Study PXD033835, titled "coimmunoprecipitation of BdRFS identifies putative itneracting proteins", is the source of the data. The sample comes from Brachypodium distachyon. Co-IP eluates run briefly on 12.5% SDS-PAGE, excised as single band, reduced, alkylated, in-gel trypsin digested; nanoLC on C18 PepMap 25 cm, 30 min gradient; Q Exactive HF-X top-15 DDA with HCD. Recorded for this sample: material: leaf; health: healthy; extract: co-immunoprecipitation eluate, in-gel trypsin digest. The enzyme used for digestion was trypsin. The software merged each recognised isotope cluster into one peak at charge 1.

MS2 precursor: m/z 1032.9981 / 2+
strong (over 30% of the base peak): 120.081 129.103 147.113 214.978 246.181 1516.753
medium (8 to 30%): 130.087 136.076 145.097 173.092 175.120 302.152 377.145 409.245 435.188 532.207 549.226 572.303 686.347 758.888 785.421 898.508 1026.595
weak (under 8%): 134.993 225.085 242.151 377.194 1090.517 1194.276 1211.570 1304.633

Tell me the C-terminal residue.
Lysine, K.

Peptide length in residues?
17 residues in total.

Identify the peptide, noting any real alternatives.
ATFDNPDYDKLVNYYVK [firm, 99%]

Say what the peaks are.
147.11	y1
246.18	y2
409.25	y3
572.30	y4
686.35	y5
785.42	y6
898.51	y7
1026.60	y8
1516.75	y12
758.89	y12^2
173.09	b2
435.19	b4
549.23	b5
129.10	y1-H2O
130.09	y1-NH3
302.15	b3-H2O
532.21	b5-NH3
145.10	a2
377.15	FDN internal
120.08	imm. F
136.08	imm. Y

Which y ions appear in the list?
y1, y2, y3, y4, y5, y6, y7, y8 and y12.